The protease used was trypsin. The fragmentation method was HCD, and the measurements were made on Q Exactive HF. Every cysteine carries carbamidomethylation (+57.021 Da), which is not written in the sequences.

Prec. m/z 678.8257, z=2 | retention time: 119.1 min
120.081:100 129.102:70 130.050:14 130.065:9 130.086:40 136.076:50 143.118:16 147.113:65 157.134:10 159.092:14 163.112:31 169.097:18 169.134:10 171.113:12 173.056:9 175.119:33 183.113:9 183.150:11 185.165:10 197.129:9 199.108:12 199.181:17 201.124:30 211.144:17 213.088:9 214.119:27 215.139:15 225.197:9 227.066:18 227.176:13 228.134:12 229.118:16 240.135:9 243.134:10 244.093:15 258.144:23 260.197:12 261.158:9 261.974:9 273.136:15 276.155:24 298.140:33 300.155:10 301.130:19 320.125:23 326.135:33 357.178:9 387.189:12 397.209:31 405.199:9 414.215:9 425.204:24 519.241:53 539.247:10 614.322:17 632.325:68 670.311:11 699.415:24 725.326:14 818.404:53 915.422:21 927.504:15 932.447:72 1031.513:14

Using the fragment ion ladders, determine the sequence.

From precursor m/z 678.8257 and charge 2+, the neutral mass comes to 1355.637 Da.

y-ion series, C-terminus onward, starting at 19.018 (water plus a proton):
y1 147.113: +128.095 = K
y2 276.155: +129.042 = E
y3 405.199: +129.044 = E
y4 519.241: +114.042 = N
y5 632.325: +113.084 = L/I
y6 818.404: +186.079 = W
y7 932.447: +114.043 = N
y8 1031.513: +99.066 = V
Beyond the last y ion, up to the whole peptide (MH+): 325.13 = unidentified residues

Reading from the N-terminal end, the b series starts at a proton (1.007):
b ion 227.066: +226.059 = unidentified residues
b ion 326.135: +99.069 = V
b ion 425.204: +99.069 = V
b ion 539.247: +114.043 = N
b ion 725.326: +186.079 = W

Partial sequence: (226.059 Da)VVNWLNEEK. Leu and Ile weigh the same, so both are written L.

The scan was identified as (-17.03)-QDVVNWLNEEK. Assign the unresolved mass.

226.059 = (-17.03)-QD (calculated 226.059)
The peptide's calculated mass is 1355.636 Da.

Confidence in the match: very strong
Matched peaks: y_1-H2O = 129.102, y_1-NH3 = 130.086, y_1 = 147.113, immonium W = 159.092, int. VN = 214.119, b_2 = 227.066, int. LN = 228.134, int. NE = 244.093, y_2-H2O = 258.144, int. NW-CO = 273.136, y_2 = 276.155, a_3 = 298.140, int. NW = 301.130, b_3 = 326.135, int. LNE = 357.178, y_3-H2O = 387.189, a_4 = 397.209, y_3 = 405.199, int. NWL = 414.215, b_4 = 425.204, y_4 = 519.241, b_5 = 539.247, y_5 = 632.325, precursor-NH3 2+ = 670.311, b_6 = 725.326, y_6 = 818.404, y_7-NH3 = 915.422, y_7 = 932.447, y_8 = 1031.513